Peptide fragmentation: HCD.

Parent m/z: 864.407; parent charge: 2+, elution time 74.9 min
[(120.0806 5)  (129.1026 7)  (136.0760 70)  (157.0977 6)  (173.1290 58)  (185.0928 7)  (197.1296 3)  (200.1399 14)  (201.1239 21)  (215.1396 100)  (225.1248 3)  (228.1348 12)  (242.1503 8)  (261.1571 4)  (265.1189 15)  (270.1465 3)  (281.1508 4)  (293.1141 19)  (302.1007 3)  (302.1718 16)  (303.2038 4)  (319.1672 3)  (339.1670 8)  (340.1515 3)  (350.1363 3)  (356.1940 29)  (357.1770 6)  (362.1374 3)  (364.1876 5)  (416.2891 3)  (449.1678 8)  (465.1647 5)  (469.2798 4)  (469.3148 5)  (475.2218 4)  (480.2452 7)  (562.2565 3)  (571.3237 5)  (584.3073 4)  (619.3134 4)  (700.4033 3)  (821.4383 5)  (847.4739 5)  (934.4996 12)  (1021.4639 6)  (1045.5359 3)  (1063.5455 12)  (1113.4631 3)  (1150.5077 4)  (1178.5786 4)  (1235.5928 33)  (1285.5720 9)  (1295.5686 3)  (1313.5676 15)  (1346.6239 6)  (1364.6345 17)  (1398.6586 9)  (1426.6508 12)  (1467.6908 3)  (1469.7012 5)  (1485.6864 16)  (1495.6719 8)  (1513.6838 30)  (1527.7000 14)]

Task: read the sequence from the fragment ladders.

From precursor m/z 864.407 and charge 2+, the neutral mass comes to 1726.799 Da.

y ions: C-terminus first, starting mass water plus a proton (19.018):
y2 215.1396: +196.1218 = a gap, perhaps P + V
y3 302.1718: +87.0322 = S
y(n) 700.4033: +398.2315 = an open gap
y(n) 847.4739: +147.0706 = F
y(n) 934.4996: +87.0257 = S
y(n) 1063.5455: +129.0459 = E
y(n) 1178.5786: +115.0331 = D
y(n) 1235.5928: +57.0142 = G
y(n) 1364.6345: +129.0417 = E
y(n) 1527.7000: +163.0655 = Y
Mass difference, last y ion to MH+: 200.11 = a gap, perhaps L/I + S, or T + V

Beginning at a proton (1.007), read the b ions from the N-terminus:
b2 201.1239: +200.1166 = a gap, perhaps L/I + S, or T + V
b3 364.1876: +163.0637 = Y
b(n) 1313.5676: +949.3800 = an open gap
b(n) 1426.6508: +113.0832 = L/I
b(n) 1513.6838: +87.0330 = S
Last b ion to MH+ minus water: 196.11 = a gap, perhaps P + V

Given the precursor mass, the b ion at 1313.5676 and the y ion at 700.4033 break bonds that are 285.16 apart: a gap, perhaps E + R, or V + W

Partial sequence: [200.1166 Da]YEGDESF[285.16 Da]LS[196.1218 Da]. Read L as L or I.

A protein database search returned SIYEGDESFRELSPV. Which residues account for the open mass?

- SI: calculated 200.116, observed 200.1166
- RE: calculated 285.144, observed 285.16
- PV: calculated 196.121, observed 196.1218
Calculated mass 1726.805 Da; observed 1726.799 Da.

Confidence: 0.99
Fragment annotation:
215.1396 y2
136.0760 immonium Y
173.1290 a2
1235.5928 y11
1513.6838 b13
201.1239 b2
293.1141 internal-YE
1364.6345 y12
1485.6864 a13
302.1718 y3
1313.5676 b11
265.1189 internal-YE-CO
1527.7000 y13
1063.5455 y9
1426.6508 b12
934.4996 y8
1398.6586 a12
1285.5720 a11
1495.6719 b13-H2O
185.0928 internal-SP
157.0977 internal-SP-CO
1346.6239 y12-H2O
120.0806 immonium F
364.1876 b3
465.1647 internal-YEGD
847.4739 y7
1178.5786 y10
475.2218 b4-H2O
350.1363 internal-YEG
1295.5686 b11-H2O
700.4033 y6
302.1007 internal-EGD
1045.5359 y9-H2O
197.1296 y2-H2O